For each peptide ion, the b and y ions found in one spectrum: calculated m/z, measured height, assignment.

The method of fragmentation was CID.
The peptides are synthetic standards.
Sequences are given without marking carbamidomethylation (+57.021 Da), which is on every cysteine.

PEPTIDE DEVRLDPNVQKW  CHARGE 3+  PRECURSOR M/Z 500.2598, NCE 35
167.0997	1	y2 2+
205.0972	5	y1
231.1290	1	y3 2+
245.0768	19	b2
250.6268	1	b4 2+
280.6632	5	y4 2+
307.1689	1	b5 2+
333.1921	7	y2
337.6847	1	y5 2+
344.1452	3	b3
364.6823	21	b6 2+
386.2110	100	y6 2+
413.2087	4	b7 2+
443.7245	5	y7 2+
461.2507	42	y3
470.2302	19	b8 2+
500.2463	1	b4
500.2665	1	y8 2+
519.7643	44	b9 2+
560.3191	19	y4
578.3171	13	y9 2+
583.7936	4	b10 2+
613.3304	3	b5
627.8513	65	y10 2+
647.8411	5	b11 2+
674.3621	4	y5
692.3726	1	y11 2+
728.3574	48	b6
771.4148	9	y6
825.4101	1	b7
886.4418	1	y7
939.4531	8	b8
999.5258	1	y8
1038.5215	1	b9
1166.5801	2	b10

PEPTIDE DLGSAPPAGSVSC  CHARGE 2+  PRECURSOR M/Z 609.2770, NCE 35
179.0485	4	y1
229.1183	2	b2
266.0805	8	y2
286.1397	2	b3
365.1489	2	y3
373.1718	5	b4
444.2089	43	b5
452.1810	4	y4
509.2024	9	y5
541.2617	9	b6
638.3144	3	b7
677.2923	6	y7
709.3515	15	b8
766.3730	4	b9
774.3451	100	y8
845.3822	8	y9
853.4050	4	b10
932.4142	2	y10
952.4734	11	b11
989.4357	1	y11
1039.5055	9	b12

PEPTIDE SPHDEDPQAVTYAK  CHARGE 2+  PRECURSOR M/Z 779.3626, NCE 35
218.1499	1	y2
322.1510	1	b3
381.2133	1	y3
437.1779	1	b4
439.2425	1	y8 2+
453.6830	1	b8 2+
482.2609	2	y4
489.2016	1	b9 2+
538.7358	1	b10 2+
561.2773	1	y10 2+
566.2205	1	b5
581.3293	1	y5
589.2596	1	b11 2+
652.3665	1	y6
670.7913	1	b12 2+
681.2474	2	b6
687.3203	100	y12 2+
706.3099	1	b13 2+
735.8466	1	y13 2+
877.4778	8	y8
906.3588	1	b8
977.3959	1	b9
992.5048	1	y9
1076.4644	1	b10
1121.5474	2	y10
1177.5120	1	b11
1236.5742	2	y11
1340.5753	1	b12
1373.6332	1	y12
1411.6124	1	b13

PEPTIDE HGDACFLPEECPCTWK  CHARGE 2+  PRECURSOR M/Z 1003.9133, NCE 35
310.1146	1	b3
333.1921	1	y2
381.1517	2	b4
434.2398	1	y3
514.2188	1	b9 2+
541.1824	3	b5
555.2231	1	y8 2+
594.2704	1	y4
603.7495	1	y9 2+
660.2916	2	y10 2+
688.2508	11	b6
691.3232	11	y5
707.2817	1	b12 2+
787.2971	1	b13 2+
801.3348	62	b7
813.8411	1	y12 2+
851.3539	9	y6
898.3876	2	b8
930.8605	1	b15 2+
935.3839	2	y15 2+
980.3964	7	y7
1027.4302	4	b9
1109.4391	2	y8
1156.4728	9	b10
1206.4918	100	y9
1316.5034	11	b11
1319.5759	16	y10
1413.5562	1	b12
1466.6443	8	y11
1573.5868	2	b13
1626.6749	5	y12
1674.6345	3	b14
1697.7120	6	y13
1812.7390	5	y14
1860.7139	2	b15
1869.7605	2	y15

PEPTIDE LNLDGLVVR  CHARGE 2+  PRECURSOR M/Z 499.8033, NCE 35
175.1190	5	y1
228.1343	62	b2
272.1843	1	y5 2+
274.1874	14	y2
329.6978	1	y6 2+
341.2183	29	b3
373.2558	24	y3
386.2398	16	y7 2+
443.2613	11	y8 2+
456.2453	11	b4
486.3398	12	y4
513.2667	2	b5
543.3613	13	y5
626.3508	3	b6
658.3882	90	y6
725.4192	4	b7
771.4723	100	y7
824.4876	3	b8
885.5153	6	y8

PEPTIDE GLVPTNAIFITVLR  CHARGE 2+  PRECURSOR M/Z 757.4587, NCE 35
270.1812	2	b3
288.2030	1	y2
367.2340	1	b4
387.2714	1	y3
431.2815	1	y7 2+
468.2816	1	b5
488.3191	4	y4
582.3246	1	b6
601.4032	2	y5
622.8717	100	y11 2+
653.3617	2	b7
672.4059	11	y12 2+
748.4716	14	y6
766.4457	1	b8
861.5557	3	y7
913.5142	1	b9
932.5928	3	y8
1026.5983	2	b10
1046.6357	1	y9
1127.6459	1	b11
1147.6833	1	y10
1226.7144	1	b12
1244.7361	18	y11
1339.7983	1	b13
1343.8046	1	y12

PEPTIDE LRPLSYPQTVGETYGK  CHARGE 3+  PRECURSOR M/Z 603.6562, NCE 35
184.1024	1	y3 2+
184.1263	1	b3 2+
204.1343	2	y2
270.1924	5	b2
365.7159	5	b6 2+
367.1976	4	y3
367.2452	4	b3
377.1925	4	y7 2+
414.2423	8	b7 2+
427.7163	5	y8 2+
468.2453	5	y4
478.2716	28	b8 2+
480.3293	3	b4
528.7955	21	b9 2+
540.2720	65	y10 2+
567.3613	7	b5
578.3297	100	b10 2+
597.2878	21	y5
621.8037	6	y11 2+
654.3093	82	y6
665.3197	1	y12 2+
671.3617	8	b12 2+
721.8618	8	y13 2+
721.8856	8	b13 2+
730.4246	73	b6
753.3777	22	y7
770.3881	16	y14 2+
803.4172	10	b14 2+
827.4774	1	b7
831.9279	5	b15 2+
848.4387	1	y15 2+
854.4254	19	y8
955.5359	5	b8
982.4840	3	y9
1056.5836	2	b9
1079.5367	3	y10
1329.6321	1	y12

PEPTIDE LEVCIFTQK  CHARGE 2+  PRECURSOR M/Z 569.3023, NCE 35
243.1339	46	b2
262.1474	1	y4 2+
275.1714	3	y2
342.2024	12	b3
376.2191	25	y3
398.7047	1	y6 2+
448.2390	38	y7 2+
502.2330	7	b4
512.7603	2	y8 2+
523.2875	31	y4
615.3171	14	b5
636.3715	18	y5
762.3855	16	b6
796.4022	52	y6
863.4332	3	b7
895.4706	100	y7
991.4918	7	b8
1024.5132	4	y8

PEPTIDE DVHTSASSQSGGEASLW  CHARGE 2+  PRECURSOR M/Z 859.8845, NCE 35
318.1812	11	y2
352.1616	2	b3
393.1748	1	b8 2+
405.2133	4	y3
453.2092	2	b4
457.2041	1	b9 2+
476.2504	7	y4
529.2309	1	b11 2+
540.2413	2	b5
557.7416	1	b12 2+
605.2930	2	y5
611.2784	7	b6
622.2629	3	b13 2+
657.7815	10	b14 2+
662.3144	4	y6
698.3104	9	b7
701.2975	19	b15 2+
719.3359	6	y7
752.8368	3	y15 2+
757.8395	100	b16 2+
785.3424	5	b8
802.3710	3	y16 2+
806.3679	15	y8
913.4010	17	b9
934.4265	5	y9
1000.4330	15	b10
1021.4585	9	y10
1057.4545	6	b11
1108.4906	8	y11
1114.4760	6	b12
1179.5277	3	y12
1243.5186	25	b13
1266.5597	1	y13
1314.5557	30	b14
1367.6074	1	y14
1401.5876	23	b15
1504.6663	1	y15
1514.6718	10	b16
1603.7347	1	y16

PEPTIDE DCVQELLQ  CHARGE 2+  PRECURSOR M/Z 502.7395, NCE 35
147.0764	21	y1
260.1605	61	y2
276.0649	32	b2
373.2445	27	y3
375.1333	14	b3
503.1919	1	b4
630.3457	16	y5
632.2344	26	b5
729.4141	3	y6
745.3185	65	b6
858.4026	100	b7
889.4448	1	y7

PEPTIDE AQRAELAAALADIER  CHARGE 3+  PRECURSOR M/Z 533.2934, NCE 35
175.1190	4	y1
200.1030	1	b2
209.1264	1	y3 2+
214.1242	1	b4 2+
266.6399	1	y4 2+
278.6455	1	b5 2+
302.1585	1	y5 2+
304.1616	7	y2
335.1876	1	b6 2+
358.7005	7	y6 2+
370.7061	7	b7 2+
394.2191	5	y7 2+
417.2456	20	y3
427.2412	4	b4
429.7376	4	y8 2+
441.7432	70	b9 2+
465.2562	1	y9 2+
498.2853	100	b10 2+
532.2725	1	y4
533.8038	1	b11 2+
556.2838	2	b5
586.3195	1	y11 2+
591.3173	12	b12 2+
603.3097	80	y5
621.8381	1	y12 2+
647.8593	8	b13 2+
669.3679	3	b6
712.3806	14	b14 2+
716.3937	25	y6
740.4050	6	b7
787.4308	11	y7
811.4421	6	b8
858.4680	3	y8
882.4792	14	b9
929.5051	1	y9
995.5632	1	b10
1042.5891	1	y10
1066.6003	1	b11
1181.6273	1	b12

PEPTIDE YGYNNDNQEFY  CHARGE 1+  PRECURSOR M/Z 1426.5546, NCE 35
458.1922	6	y3
498.1983	9	b4
586.2507	24	y4
612.2413	34	b5
700.2937	20	y5
727.2682	100	b6
815.3206	12	y6
841.3111	42	b7
929.3635	23	y7
969.3697	59	b8
1043.4065	19	y8
1098.4124	75	b9
1206.4698	16	y9
1245.4807	85	b10
1263.4912	6	y10

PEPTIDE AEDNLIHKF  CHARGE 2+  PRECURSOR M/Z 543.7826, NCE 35
166.0863	6	y1
201.0870	27	b2
294.1812	57	y2
316.1139	15	b3
329.2078	1	y5 2+
386.2292	15	y6 2+
397.1956	5	b7 2+
430.1569	12	b4
431.2401	80	y3
443.7427	100	y7 2+
461.2431	35	b8 2+
508.2640	27	y8 2+
544.3242	1	y4
656.3250	13	b6
657.4083	18	y5
771.4512	26	y6
793.3839	58	b7
886.4781	51	y7
921.4789	14	b8
1015.5208	1	y8